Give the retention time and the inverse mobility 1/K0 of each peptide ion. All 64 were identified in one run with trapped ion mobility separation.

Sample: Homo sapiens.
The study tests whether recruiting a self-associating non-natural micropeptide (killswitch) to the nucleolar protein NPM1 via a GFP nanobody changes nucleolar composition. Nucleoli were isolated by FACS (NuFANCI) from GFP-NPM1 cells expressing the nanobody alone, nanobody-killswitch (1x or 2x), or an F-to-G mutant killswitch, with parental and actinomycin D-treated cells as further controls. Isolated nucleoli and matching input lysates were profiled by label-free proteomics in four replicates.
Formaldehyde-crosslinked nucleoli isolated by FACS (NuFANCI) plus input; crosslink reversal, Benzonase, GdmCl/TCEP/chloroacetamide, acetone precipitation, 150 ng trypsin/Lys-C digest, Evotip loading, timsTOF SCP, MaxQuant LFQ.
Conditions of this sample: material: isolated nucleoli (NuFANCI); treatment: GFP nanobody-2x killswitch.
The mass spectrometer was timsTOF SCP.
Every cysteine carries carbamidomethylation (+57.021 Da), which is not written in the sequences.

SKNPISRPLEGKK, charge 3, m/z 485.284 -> 1/K0 0.735, RT 11.9 min
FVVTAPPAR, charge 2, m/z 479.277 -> 1/K0 0.795, RT 25.7 min
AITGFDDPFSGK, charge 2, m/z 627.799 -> 1/K0 0.914, RT 39.2 min
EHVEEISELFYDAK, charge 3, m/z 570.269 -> 1/K0 0.838, RT 41.4 min
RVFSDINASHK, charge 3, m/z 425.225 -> 1/K0 0.728, RT 14.5 min
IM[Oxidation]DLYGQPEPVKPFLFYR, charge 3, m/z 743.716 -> 1/K0 0.931, RT 47.1 min
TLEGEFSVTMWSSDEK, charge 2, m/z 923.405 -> 1/K0 1.109, RT 44.8 min
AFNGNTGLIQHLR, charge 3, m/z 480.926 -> 1/K0 0.786, RT 33.4 min
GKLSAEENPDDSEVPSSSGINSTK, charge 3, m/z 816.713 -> 1/K0 0.894, RT 21.1 min
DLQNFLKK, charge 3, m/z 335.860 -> 1/K0 0.663, RT 29.8 min
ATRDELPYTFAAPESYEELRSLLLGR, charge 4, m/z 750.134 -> 1/K0 0.952, RT 58.4 min
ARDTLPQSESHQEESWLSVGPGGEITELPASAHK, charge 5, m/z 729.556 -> 1/K0 0.998, RT 39.7 min
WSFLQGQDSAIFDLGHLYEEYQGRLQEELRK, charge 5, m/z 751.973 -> 1/K0 0.933, RT 61.7 min
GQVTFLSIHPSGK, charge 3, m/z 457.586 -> 1/K0 0.770, RT 33.1 min
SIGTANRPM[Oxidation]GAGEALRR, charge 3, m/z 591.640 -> 1/K0 0.865, RT 15.3 min
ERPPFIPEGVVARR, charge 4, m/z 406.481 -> 1/K0 0.713, RT 31.0 min
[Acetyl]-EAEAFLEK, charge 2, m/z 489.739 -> 1/K0 0.803, RT 25.4 min
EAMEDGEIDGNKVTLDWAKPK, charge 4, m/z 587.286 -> 1/K0 0.869, RT 35.3 min
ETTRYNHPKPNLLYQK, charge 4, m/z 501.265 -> 1/K0 0.816, RT 18.2 min
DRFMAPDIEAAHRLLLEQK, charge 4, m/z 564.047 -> 1/K0 0.829, RT 41.6 min
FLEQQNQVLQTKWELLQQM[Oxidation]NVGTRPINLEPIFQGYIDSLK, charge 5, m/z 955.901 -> 1/K0 1.094, RT 60.9 min
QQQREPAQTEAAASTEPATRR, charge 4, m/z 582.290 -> 1/K0 0.882, RT 12.7 min
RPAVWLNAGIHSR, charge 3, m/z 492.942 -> 1/K0 0.802, RT 26.1 min
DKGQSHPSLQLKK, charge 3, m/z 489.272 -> 1/K0 0.764, RT 13.3 min
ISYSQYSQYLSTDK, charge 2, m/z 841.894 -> 1/K0 1.073, RT 34.7 min
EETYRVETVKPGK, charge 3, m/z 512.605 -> 1/K0 0.766, RT 15.6 min
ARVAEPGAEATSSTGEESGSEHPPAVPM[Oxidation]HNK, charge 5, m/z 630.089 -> 1/K0 0.915, RT 17.0 min
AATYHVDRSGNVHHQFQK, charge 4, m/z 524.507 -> 1/K0 0.768, RT 12.6 min
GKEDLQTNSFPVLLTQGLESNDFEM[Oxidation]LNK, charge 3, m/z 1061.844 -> 1/K0 1.066, RT 54.0 min
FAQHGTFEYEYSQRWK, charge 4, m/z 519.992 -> 1/K0 0.820, RT 28.4 min
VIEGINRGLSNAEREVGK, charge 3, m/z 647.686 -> 1/K0 0.903, RT 28.0 min
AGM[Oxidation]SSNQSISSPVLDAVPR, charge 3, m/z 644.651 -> 1/K0 0.908, RT 36.9 min
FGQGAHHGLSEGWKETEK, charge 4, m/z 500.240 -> 1/K0 0.829, RT 17.1 min
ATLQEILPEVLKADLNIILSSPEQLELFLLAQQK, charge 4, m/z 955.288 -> 1/K0 1.163, RT 65.4 min
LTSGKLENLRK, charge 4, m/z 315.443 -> 1/K0 0.671, RT 14.7 min
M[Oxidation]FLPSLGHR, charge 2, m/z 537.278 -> 1/K0 0.856, RT 29.5 min
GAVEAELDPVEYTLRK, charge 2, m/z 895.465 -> 1/K0 1.156, RT 38.7 min
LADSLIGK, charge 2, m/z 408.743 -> 1/K0 0.747, RT 26.9 min
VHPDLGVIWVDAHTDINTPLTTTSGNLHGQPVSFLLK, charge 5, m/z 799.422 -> 1/K0 1.026, RT 55.0 min
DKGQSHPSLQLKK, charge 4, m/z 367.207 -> 1/K0 0.696, RT 13.3 min
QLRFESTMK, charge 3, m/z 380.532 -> 1/K0 0.719, RT 21.2 min
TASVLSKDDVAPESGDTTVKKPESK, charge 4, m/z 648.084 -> 1/K0 0.900, RT 19.4 min
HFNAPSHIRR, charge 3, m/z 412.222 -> 1/K0 0.729, RT 11.8 min
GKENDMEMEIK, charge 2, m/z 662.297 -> 1/K0 0.947, RT 19.9 min
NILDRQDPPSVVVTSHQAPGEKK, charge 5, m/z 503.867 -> 1/K0 0.793, RT 25.9 min
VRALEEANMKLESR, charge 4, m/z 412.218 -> 1/K0 0.720, RT 22.7 min
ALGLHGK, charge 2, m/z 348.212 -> 1/K0 0.715, RT 15.8 min
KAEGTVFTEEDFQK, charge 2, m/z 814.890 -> 1/K0 1.047, RT 26.9 min
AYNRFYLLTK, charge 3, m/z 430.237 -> 1/K0 0.712, RT 33.1 min
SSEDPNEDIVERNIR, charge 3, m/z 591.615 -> 1/K0 0.818, RT 23.9 min
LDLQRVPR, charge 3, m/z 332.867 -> 1/K0 0.682, RT 21.9 min
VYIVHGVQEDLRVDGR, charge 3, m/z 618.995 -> 1/K0 0.890, RT 30.6 min
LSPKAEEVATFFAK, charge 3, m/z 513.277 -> 1/K0 0.829, RT 38.0 min
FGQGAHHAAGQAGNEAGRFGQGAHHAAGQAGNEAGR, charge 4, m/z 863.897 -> 1/K0 1.025, RT 15.6 min
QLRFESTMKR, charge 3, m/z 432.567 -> 1/K0 0.744, RT 17.9 min
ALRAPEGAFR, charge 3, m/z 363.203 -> 1/K0 0.726, RT 21.1 min
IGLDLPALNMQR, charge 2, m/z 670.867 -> 1/K0 0.951, RT 48.1 min
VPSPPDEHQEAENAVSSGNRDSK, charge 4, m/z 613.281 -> 1/K0 0.880, RT 17.6 min
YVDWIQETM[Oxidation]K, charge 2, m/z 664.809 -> 1/K0 0.936, RT 33.3 min
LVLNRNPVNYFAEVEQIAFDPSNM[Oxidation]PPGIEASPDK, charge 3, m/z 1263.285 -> 1/K0 1.174, RT 59.6 min
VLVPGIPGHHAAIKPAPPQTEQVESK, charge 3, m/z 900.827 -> 1/K0 1.069, RT 29.2 min
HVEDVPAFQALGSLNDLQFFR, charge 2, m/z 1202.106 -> 1/K0 1.335, RT 60.0 min
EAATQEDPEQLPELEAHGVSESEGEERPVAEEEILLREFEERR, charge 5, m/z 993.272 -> 1/K0 1.103, RT 46.3 min
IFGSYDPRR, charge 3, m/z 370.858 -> 1/K0 0.690, RT 21.8 min